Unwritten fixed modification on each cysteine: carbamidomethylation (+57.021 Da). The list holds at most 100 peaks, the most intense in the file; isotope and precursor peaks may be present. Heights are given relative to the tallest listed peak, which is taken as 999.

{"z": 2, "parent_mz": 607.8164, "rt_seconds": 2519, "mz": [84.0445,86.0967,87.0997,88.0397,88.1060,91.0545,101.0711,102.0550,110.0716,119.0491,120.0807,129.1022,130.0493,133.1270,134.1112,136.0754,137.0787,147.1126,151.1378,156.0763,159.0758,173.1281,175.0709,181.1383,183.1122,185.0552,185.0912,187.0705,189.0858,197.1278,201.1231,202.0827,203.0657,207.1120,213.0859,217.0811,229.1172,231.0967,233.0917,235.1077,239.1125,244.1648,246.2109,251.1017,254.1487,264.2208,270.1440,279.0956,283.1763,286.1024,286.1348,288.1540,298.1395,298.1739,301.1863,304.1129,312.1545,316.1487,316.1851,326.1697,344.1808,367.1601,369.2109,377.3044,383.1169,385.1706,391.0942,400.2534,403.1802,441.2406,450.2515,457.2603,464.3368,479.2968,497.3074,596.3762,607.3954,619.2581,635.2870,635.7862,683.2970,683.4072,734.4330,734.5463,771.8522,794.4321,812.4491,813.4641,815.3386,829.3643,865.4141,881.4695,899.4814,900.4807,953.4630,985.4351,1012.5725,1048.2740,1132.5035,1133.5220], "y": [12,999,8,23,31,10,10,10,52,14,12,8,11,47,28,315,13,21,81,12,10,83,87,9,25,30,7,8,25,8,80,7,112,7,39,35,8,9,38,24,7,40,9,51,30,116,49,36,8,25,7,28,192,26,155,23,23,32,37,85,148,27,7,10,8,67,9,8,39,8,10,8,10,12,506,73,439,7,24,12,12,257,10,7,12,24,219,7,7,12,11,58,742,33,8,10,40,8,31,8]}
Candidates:
1. DSISESVPVGPK - 99%
Modified residues: none; Formula: C52H87N13O20; Monoisotopic mass: 1213.6190 Da; Precursor mass error: -0.6 ppm; Intensity explained: 67%; Bond coverage: 10 of 11; Source protein: Ubiquitin carboxyl-terminal hydrolase 5 (USP5, P45974); Order taken from the database: D1-S2
Fragment annotation:
147.1126  y1
244.1648  y2
301.1863  y3
400.2534  y4
497.3074  y5
596.3762  y6
683.4072  y7
812.4491  y8
899.4814  y9
1012.5725  y10
203.0657  b2
316.1487  b3
403.1802  b4
619.2581  b6
129.1022  y1-H2O
283.1763  y3-H2O
794.4321  y8-H2O
881.4695  y9-H2O
441.2406  y9-H2O²⁺
185.0552  b2-H2O
298.1395  b3-H2O
385.1706  b4-H2O
953.4630  b10-H2O
88.0397  a1
175.0709  a2
288.1540  a3
173.1281  int. SI-CO
183.1122  int. SI-H2O
189.0858  int. SE-CO
197.1278  int. VP
201.1231  int. SI
217.0811  int. SE
254.1487  int. PVG
286.1024  int. SES-H2O
304.1129  int. SES
84.0445  immonium E-H2O
86.0967  immonium L/I
102.0550  immonium E
87.0997  immonium L/I M+1
900.4807  y9 M+1

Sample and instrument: Sample source (organism): Homo sapiens. Experimental condition: strain: HCA2-hTert; material: primary fibroblasts; genotype: wild type; treatment: heavy SILAC labeling (13C6 Arg, 13C6 Lys); time: 4 days of labeling; medium: SILAC MEM with 15% dialyzed FBS; setting: confluent quiescent culture; fraction: 3. The data were collected using HCD fragmentation.